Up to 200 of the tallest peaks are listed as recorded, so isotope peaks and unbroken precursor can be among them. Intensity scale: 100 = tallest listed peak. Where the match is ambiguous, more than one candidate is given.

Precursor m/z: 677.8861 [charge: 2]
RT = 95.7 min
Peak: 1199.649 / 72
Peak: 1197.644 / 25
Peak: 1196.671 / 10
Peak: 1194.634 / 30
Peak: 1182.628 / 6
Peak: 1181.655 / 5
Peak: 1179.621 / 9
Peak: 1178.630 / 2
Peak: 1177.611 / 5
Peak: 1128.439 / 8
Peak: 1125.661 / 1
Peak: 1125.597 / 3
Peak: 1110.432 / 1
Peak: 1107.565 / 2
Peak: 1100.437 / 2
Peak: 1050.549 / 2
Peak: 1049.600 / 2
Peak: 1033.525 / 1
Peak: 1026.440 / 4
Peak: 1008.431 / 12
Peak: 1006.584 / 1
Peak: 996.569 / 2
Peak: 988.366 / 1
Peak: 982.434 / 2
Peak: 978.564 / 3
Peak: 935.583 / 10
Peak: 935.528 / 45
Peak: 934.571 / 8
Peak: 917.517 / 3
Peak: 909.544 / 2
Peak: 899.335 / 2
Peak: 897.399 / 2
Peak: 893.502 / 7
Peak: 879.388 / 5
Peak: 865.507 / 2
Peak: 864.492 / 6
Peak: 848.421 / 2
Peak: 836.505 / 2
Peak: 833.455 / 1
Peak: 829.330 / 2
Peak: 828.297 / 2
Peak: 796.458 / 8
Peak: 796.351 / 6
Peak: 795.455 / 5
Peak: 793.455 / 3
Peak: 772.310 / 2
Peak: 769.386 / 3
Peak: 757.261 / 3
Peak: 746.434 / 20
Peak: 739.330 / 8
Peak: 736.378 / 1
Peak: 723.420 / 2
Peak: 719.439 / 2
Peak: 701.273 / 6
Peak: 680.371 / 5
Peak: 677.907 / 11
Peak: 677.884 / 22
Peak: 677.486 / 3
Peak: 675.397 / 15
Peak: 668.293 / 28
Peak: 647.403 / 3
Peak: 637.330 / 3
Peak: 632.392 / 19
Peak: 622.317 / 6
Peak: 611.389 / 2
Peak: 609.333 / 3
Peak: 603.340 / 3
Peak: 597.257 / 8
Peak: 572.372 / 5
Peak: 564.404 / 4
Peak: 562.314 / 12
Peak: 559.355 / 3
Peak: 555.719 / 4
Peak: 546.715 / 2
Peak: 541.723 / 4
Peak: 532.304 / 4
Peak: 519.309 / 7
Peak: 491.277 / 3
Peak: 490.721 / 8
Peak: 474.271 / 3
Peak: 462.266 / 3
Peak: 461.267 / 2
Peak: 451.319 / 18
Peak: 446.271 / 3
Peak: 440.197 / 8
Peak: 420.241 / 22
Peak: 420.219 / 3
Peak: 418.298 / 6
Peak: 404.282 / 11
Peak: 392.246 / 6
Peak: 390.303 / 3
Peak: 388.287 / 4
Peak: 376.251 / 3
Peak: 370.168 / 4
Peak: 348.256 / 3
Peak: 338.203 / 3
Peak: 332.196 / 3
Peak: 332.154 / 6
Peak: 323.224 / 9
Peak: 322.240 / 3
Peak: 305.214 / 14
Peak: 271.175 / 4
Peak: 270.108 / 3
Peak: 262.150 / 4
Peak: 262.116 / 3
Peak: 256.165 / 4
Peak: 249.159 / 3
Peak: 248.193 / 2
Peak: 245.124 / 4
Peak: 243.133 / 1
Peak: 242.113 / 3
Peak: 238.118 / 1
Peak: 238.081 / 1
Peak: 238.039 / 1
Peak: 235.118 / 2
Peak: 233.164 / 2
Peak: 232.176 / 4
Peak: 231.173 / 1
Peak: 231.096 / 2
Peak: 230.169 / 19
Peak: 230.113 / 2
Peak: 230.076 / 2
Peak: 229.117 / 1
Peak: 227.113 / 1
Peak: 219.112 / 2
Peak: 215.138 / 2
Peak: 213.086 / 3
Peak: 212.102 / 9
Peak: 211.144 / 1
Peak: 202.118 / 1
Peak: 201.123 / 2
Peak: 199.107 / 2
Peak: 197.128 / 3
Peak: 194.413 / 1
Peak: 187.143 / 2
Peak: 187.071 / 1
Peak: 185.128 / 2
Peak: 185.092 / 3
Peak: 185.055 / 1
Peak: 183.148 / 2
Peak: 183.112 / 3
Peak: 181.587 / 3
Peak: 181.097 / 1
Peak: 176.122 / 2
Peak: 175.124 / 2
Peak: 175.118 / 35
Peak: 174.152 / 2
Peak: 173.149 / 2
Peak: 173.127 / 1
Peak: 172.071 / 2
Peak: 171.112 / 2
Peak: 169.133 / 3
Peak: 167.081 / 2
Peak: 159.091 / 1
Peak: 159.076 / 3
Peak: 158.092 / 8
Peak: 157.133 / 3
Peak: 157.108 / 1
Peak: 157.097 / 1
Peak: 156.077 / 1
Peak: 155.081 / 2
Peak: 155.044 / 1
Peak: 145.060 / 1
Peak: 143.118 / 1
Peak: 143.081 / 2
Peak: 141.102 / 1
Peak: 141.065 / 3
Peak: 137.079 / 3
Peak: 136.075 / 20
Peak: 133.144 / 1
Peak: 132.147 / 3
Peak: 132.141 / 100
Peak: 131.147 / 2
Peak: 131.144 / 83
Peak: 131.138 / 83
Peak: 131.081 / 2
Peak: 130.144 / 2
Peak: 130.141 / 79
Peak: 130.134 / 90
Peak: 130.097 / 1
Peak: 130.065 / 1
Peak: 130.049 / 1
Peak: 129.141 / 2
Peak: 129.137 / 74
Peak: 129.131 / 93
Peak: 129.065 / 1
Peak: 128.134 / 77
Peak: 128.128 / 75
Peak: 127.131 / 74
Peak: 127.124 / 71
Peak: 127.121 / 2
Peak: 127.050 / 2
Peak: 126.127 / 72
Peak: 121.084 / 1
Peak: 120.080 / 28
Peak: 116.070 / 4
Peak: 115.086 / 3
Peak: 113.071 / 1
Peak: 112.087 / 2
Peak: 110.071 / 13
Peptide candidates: {"(tmtpro)-DAALAFLSSR": 0.99}
Modified residues: a TMTpro tag on the N-terminus
Calculated mass: 1353.7577 Da
Mass error: -0.0 ppm
Protein: U5 small nuclear ribonucleoprotein TSSC4 (Tssc4, Q9JHE7)
Protein positions: 177-186
Protein's organism: Mus musculus
Observed mass: 1353.758 Da
Identified fragments: [(112.087, "R-NH3 immonium"), (120.080, "F immonium"), (121.084, "F immonium 13C"), (126.127, "tag reporter"), (127.121, "tag reporter"), (127.124, "tag reporter"), (127.131, "tag reporter"), (128.128, "tag reporter"), (128.134, "tag reporter"), (129.131, "tag reporter"), (129.137, "tag reporter"), (129.141, "tag reporter"), (130.134, "tag reporter"), (130.141, "tag reporter"), (130.144, "tag reporter"), (131.138, "tag reporter"), (131.144, "tag reporter"), (131.147, "tag reporter"), (132.141, "tag reporter"), (132.147, "tag reporter"), (133.144, "tag reporter"), (157.108, "y1-H2O"), (158.092, "y1-NH3"), (175.118, "y1"), (176.122, "y1 13C"), (245.124, "y2-NH3"), (256.165, "int(AAL)"), (262.150, "y2"), (305.214, "cleaved tag"), (332.154, "y3-NH3"), (332.196, "int(LAF)"), (392.246, "a1"), (420.241, "b1"), (462.266, "y4"), (491.277, "b2"), (562.314, "b3"), (609.333, "y5"), (647.403, "a4"), (675.397, "b4"), (677.884, "prec++"), (680.371, "y6"), (746.434, "b5"), (793.455, "y7"), (864.492, "y8"), (865.507, "a6"), (893.502, "b6"), (917.517, "y9-H2O"), (935.528, "y9"), (1006.584, "b7")]

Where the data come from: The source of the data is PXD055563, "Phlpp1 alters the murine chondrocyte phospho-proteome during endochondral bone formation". This sample is of Mus musculus origin. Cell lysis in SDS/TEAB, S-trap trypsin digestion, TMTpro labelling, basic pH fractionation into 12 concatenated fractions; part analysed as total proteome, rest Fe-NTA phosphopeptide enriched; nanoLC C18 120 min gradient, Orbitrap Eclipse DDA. Sample details: material: chondrocytes; extract: total protein (unenriched); fraction: 11. Proteolytic enzyme: trypsin.